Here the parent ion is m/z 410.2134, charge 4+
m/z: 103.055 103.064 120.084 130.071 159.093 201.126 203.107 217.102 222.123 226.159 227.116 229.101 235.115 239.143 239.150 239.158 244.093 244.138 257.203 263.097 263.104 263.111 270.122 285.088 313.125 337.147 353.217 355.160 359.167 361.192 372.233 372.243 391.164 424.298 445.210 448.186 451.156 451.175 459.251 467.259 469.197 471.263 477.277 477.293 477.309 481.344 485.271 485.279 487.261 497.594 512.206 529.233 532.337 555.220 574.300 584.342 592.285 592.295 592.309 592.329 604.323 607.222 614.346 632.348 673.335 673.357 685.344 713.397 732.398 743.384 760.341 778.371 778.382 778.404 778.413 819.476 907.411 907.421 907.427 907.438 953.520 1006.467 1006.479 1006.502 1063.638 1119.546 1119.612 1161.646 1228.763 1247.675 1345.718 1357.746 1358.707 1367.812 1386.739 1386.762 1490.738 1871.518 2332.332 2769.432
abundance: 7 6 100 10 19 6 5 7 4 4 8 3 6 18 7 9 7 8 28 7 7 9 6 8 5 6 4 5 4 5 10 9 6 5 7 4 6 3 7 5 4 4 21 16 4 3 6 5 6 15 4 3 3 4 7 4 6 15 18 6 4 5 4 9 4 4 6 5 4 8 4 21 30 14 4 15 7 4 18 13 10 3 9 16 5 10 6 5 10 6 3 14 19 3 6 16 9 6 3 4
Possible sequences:
1. FDQKIVEWDSRKS 99%
Modified residues: none
Calculated monoisotopic mass: 1636.8209 Da
Precursor error: +2.2 ppm
Bonds covered: 8 of 12
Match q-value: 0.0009
From protein: CD48 antigen (CD48, P09326)
Position in protein: 62-74
Residues the ladder does not order: K4-I5, S10-S13
Peak labels: 120.08 = a1+ | 159.09 = Imm-W | 235.12 = a2+ | 239.14 = y4++ | 244.09 = DQ internal | 244.14 = SR internal | 263.10 = b2+ | 359.17 = DSR internal | 372.23 = y3-H2O+ | 391.16 = b3+ | 445.21 = y7-H2O++ | 459.25 = y11+++ | 477.28 = y4+ | 485.27 = DQKI internal | 487.26 = DSRK internal | 497.59 = y12+++ | 574.30 = y5-H2O+ | 592.31 = y5+ | 614.35 = b5-H2O+ | 632.35 = b5+ | 713.40 = b6-H2O+ | 778.38 = y6+ | 907.43 = y7+ | 1006.50 = y8+ | 1247.68 = y10+ | 1357.75 = y11-H2O+ | 1358.71 = y11-NH3+ | 1490.74 = y12+

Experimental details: Taxon: Homo sapiens. Conditions of this sample: run type: fraction series; strain: IHW09100; material: HLA-homozygous B lymphoblastoid cells; medium: RPMI with 15% fetal bovine serum and sodium pyruvate; extract: HLA-DQ-bound peptides (SPVL3 antibody affinity eluate); fraction: RP-HPLC fraction 19. The peptides were analyzed without enzymatic digestion. Which instrument? TripleTOF 5600.